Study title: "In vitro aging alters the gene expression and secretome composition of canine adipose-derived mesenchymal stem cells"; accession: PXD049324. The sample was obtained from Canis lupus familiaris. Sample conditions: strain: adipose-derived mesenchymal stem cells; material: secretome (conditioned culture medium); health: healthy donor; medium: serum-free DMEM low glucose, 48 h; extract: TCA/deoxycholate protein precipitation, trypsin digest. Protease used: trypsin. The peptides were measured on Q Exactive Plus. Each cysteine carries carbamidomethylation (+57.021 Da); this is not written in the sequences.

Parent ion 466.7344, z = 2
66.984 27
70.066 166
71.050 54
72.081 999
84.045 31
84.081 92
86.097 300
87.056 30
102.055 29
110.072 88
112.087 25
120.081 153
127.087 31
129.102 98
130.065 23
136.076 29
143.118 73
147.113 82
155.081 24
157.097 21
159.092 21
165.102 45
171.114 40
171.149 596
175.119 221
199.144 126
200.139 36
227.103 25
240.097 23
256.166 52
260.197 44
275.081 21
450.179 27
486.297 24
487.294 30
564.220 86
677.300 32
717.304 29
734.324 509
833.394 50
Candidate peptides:
#1 VVGLNCDR	0.99
Elemental formula: C37H65N13O13S
Calculated monoisotopic mass: 931.4546 Da
Matched intensity: 76%
Bonds covered: 6 of 7
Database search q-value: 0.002
Protein: Laminin subunit beta-1 (LAMB1, A0A8C0PGS7)
Order taken from the database: C6-D7
Marked peaks:
72.081	V immonium
86.097	L/I immonium
87.056	N immonium
112.087	R-NH3 immonium
129.102	int(VG-CO)
143.118	int(GL-CO)
157.097	int(VG)
171.114	int(GL)
171.149	a2
175.119	y1
199.144	b2
256.166	b3
275.081	int(NC)
450.179	y3
564.220	y4
677.300	y5
717.304	y6-NH3
734.324	y6
833.394	y7